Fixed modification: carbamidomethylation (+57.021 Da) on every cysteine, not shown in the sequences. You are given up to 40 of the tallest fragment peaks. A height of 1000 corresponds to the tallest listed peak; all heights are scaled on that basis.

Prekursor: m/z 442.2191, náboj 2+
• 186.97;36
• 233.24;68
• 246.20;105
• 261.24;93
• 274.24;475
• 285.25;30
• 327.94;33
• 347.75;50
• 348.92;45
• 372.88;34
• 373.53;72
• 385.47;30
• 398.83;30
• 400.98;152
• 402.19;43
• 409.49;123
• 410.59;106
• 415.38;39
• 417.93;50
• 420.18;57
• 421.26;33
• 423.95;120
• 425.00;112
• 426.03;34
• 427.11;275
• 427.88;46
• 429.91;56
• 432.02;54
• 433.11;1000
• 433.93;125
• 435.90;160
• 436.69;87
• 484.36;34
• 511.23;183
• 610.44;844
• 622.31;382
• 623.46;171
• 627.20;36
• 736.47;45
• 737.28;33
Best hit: SWVYNSK
How sure: 95%
Elemental formula: C41H58N10O12
Theoretical neutral mass: 882.4236 Da
Explained intensity: 48%
Bonds covered: 3 of 6
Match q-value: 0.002
Neutral mass: 882.424 Da
Order taken from the database: Y4-K7
Identified fragments: 246.20 is a2; 274.24 is b2; 398.83 is y6++; 433.11 is precursor-H2O++; 511.23 is y4; 610.44 is y5

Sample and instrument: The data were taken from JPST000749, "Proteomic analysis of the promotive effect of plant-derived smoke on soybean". The sample: organism: Glycine max (soybean). Proteins were subjected to digestion with trypsin. Data acquired on LTQ Orbitrap. Low-resolution MS/MS; allow 0.5 m/z on fragment masses.